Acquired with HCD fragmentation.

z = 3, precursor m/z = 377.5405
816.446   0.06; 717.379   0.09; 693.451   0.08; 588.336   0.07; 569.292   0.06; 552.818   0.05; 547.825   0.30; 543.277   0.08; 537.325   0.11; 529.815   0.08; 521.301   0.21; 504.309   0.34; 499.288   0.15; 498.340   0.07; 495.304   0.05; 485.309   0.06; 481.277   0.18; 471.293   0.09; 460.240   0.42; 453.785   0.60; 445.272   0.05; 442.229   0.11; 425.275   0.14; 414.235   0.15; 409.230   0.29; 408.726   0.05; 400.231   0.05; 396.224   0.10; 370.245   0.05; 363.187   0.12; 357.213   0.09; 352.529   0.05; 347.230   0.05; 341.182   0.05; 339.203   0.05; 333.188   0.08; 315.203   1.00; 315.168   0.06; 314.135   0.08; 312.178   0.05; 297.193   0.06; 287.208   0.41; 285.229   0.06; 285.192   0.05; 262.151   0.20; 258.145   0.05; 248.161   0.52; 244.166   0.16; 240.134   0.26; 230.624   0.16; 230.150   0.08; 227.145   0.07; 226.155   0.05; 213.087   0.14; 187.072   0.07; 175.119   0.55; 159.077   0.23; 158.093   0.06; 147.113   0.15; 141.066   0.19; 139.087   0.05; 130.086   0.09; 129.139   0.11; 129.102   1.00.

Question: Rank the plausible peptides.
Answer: GEKVEKPDTK
Match confidence: almost certain, 99%
Other possibilities: none in contention

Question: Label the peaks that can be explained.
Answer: 129.102 (y1-H2O); 130.086 (y1-NH3); 147.113 (y1); 159.077 (a2); 187.072 (b2); 230.150 (y2-H2O); 230.624 (y4 2+); 248.161 (y2); 314.135 (int. PDT); 315.168 (b3); 339.203 (int. EKV-H2O); 341.182 (int. KPD); 357.213 (int. EKV); 363.187 (y3); 396.224 (b4-H2O); 408.726 (y7 2+); 414.235 (b4); 442.229 (b8 2+); 460.240 (y4); 485.309 (int. KVEK); 543.277 (b5); 588.336 (y5); 717.379 (y6); 816.446 (y7)

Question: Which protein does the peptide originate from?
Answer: Large ribosomal subunit protein eL6 (RPL6, Q02878), residues 3 to 12.

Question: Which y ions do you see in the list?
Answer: y1, y2, y3, y4, y5, y6 and y7.